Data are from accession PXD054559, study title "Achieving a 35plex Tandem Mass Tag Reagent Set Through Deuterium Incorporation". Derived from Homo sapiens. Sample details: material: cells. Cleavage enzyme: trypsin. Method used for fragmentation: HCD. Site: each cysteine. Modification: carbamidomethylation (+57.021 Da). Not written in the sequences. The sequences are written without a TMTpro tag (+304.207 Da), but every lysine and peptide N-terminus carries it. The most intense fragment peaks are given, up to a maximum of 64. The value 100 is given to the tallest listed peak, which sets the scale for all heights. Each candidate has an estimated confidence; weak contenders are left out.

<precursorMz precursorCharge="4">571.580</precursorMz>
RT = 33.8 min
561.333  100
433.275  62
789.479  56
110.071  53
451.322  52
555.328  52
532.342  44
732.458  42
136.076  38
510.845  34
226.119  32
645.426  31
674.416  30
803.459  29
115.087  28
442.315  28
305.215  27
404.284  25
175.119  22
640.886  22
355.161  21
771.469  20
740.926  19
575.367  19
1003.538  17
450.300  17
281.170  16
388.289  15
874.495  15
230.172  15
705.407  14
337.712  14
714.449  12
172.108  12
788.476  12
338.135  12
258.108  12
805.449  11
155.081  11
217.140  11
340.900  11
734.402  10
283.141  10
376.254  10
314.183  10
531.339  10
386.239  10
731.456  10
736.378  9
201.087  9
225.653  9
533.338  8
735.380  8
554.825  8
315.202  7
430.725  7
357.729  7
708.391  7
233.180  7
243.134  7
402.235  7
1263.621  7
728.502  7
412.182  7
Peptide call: QQLEAEMEHKK (99%)
Modifications: only the fixed ones
Formula: C81[13C]21H170N20[15N]6O29S
Calculated mass: 2282.2874 Da
Measured neutral mass: 2282.291 Da
Residues whose order the peaks leave open: none
Identified fragments:
ion	m/z
H immonium	110.07
internal EA	201.09
internal LE	243.13
intact tag	305.22
y3+++	340.90
b1	433.28
y2++	442.32
y1	451.32
y3++	510.85
a2	533.34
b2	561.33
y4++	575.37
y5++	640.89
b3	674.42
y6++	705.41
y7++	740.93
b4	803.46
y8++	805.45
b5	874.50
b6	1003.54
b8	1263.62